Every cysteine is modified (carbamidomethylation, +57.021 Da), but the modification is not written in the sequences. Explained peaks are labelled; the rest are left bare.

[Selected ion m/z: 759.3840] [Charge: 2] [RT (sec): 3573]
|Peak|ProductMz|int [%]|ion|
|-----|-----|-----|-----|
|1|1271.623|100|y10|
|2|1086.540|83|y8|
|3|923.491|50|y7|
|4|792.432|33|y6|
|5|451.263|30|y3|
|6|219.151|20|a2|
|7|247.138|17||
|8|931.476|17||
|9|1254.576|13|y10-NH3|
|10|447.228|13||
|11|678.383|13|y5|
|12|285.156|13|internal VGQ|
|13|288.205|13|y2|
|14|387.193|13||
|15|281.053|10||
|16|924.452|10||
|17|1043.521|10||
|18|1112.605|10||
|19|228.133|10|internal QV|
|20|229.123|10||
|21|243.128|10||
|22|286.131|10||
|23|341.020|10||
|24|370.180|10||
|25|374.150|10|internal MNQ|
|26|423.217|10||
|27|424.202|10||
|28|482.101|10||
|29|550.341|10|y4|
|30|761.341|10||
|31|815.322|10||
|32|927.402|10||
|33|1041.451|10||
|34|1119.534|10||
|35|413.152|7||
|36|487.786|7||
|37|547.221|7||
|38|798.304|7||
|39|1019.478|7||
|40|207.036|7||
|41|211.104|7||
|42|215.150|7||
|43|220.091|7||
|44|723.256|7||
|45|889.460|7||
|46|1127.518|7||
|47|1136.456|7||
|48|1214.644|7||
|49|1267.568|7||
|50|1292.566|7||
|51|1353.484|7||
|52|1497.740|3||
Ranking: {"FVGQYMNQVYLR": "99%"}
Chemical formula: C70H104N18O18S; Calculated monoisotopic mass: 1516.7497 Da; Mass error: +2.5 ppm; Cleavages seen: 8 of 11; From protein: Acyl-coenzyme A oxidase (LOC110485953, A0A8C7Q6P7); Protein positions: 351-362; Observed mass: 1516.753 Da; Order not fixed by the main ion series: F1-V2, G3-Q4, L11-R12

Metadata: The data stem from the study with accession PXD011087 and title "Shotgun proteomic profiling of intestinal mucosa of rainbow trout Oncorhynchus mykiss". This sample is of Oncorhynchus mykiss origin. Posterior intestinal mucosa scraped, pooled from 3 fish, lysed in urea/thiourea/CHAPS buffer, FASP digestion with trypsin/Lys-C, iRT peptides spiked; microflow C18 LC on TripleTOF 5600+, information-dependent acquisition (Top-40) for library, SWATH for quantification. Experimental condition: material: posterior intestinal mucosa; treatment: Yersinia ruckeri biotype 2 (A7959-11) bath exposure; time: 3 days post exposure; extract: FASP tryptic digest. Protein cleavage by trypsin. Instrument of acquisition: TripleTOF 5600.